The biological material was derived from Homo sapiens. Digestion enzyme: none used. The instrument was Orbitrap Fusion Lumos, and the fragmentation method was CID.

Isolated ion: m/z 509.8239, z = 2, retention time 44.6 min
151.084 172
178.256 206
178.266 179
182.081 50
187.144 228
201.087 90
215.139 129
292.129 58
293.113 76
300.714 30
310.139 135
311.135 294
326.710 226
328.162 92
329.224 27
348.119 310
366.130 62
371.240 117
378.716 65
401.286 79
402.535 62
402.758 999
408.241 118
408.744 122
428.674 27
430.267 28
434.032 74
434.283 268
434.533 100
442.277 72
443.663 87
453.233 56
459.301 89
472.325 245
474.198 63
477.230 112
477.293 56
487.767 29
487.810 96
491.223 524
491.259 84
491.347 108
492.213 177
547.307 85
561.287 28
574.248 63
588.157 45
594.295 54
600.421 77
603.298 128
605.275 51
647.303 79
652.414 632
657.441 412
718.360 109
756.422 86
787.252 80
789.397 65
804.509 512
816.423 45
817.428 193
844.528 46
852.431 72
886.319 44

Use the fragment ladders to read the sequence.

The precursor m/z of 509.8239 at charge 2+ translates to a neutral mass of 1017.633 Da.

From the C-terminus, the y series, with water plus one proton (19.018) as its origin:
y? 401.286: +382.268 = a gap (residues unknown)
y? 472.325: +71.039 = A
y? 600.421: +128.096 = K
y? 657.441: +57.020 = G
y? 804.509: +147.068 = F
MH+ minus the last y ion: 214.13 = a gap that fits L/I + T (order open)

b series, N-terminal residue first, counted from a proton (1.007):
b2 215.139: +214.132 = a gap that fits L/I + T (order open)
b? 844.528: +629.389 = a gap (residues unknown)
Gap from the last b ion to MH+ - H2O: 156.10 = R

The complement of y 401.286 lies 226.17 from b 844.528: a gap consistent with L/I + L/I

From these steps alone: (214.132 Da)FGKA(226.17 Da)R.

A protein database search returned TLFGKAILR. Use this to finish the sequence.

214.132: TL, 214.132 by calculation
226.17: IL, 226.168 by calculation
The peptide's calculated mass is 1017.634 Da.

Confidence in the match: high, 99%
Fragment matches: 187.144 (a2), 215.139 (b2), 300.714 (y5(2+)), 329.224 (y6(2+)), 401.286 (y3), 402.758 (y7(2+)), 459.301 (y8(2+)), 472.325 (y4), 600.421 (y5), 657.441 (y6), 804.509 (y7), 844.528 (b8)